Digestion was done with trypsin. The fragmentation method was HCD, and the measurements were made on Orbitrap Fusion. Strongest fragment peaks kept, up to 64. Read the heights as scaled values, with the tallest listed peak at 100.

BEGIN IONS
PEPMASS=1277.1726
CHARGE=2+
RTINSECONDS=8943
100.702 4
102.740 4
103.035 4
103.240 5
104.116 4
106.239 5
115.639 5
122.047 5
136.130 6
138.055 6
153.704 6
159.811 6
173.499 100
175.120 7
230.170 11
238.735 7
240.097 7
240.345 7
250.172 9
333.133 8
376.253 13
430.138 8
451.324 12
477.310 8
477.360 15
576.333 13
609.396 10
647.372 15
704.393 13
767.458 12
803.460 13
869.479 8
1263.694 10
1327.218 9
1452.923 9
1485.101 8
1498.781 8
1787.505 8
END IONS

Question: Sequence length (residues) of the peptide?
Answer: 19 residues in total.

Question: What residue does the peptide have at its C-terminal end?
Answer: K, that is, lysine.

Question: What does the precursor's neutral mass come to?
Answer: Result 2552.331 Da; calc: (m/z − 1.00728) × 2.

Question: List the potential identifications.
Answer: (tmtpro)-AAEAGVTEEQYGYLGTSAK(tmtpro) 0.99

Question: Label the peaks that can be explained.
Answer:
- 451.324: y1
- 609.396: y3
- 767.458: y5
- 1263.694: y9
- 376.253: b1
- 576.333: b3
- 647.372: b4
- 704.393: b5
- 803.460: b6

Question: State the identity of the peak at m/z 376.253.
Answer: That's b1 at m/z 376.253, in other words the first residue (A), charge 1+.

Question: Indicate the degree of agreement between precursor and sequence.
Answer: m/z (calc) = 1277.1700; error = +2.0 ppm.

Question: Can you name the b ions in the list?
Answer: b1, b3, b4, b5 and b6.

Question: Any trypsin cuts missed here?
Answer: None.